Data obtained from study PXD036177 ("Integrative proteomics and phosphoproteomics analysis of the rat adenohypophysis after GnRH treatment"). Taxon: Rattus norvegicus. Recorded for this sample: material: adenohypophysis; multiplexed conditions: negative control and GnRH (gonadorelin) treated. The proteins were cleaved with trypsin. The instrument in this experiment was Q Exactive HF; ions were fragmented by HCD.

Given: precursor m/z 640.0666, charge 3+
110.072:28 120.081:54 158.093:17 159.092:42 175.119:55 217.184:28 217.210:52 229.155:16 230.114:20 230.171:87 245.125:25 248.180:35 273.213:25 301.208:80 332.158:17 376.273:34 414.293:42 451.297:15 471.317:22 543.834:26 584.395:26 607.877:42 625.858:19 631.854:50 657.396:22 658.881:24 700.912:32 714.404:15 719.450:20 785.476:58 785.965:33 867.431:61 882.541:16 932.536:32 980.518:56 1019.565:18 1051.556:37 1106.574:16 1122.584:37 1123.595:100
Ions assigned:
- y1, 376.273
- y4, 719.450
- b5^2+, 543.834
- whole tag, 230.171
Peptide call: [+229.1629]-K[+229.1629]IEEQITLEK[+229.1629] - 0.55; alternatively [+229.1629]-K[+229.1629]IEEQLTLEK[+229.1629] - 0.10; alternatively [+229.1629]-LQLSRIYPK[+229.1629]GQR isolated at M+1 - 0.05
Likely co-fragmented peptide: [+229.1629]-ALGLSNFSSR/2 at m/z 640.86, with y1 175.119, b2 414.293, b4 584.395, b6 785.476, y8 867.431, b7 932.536, y9 980.518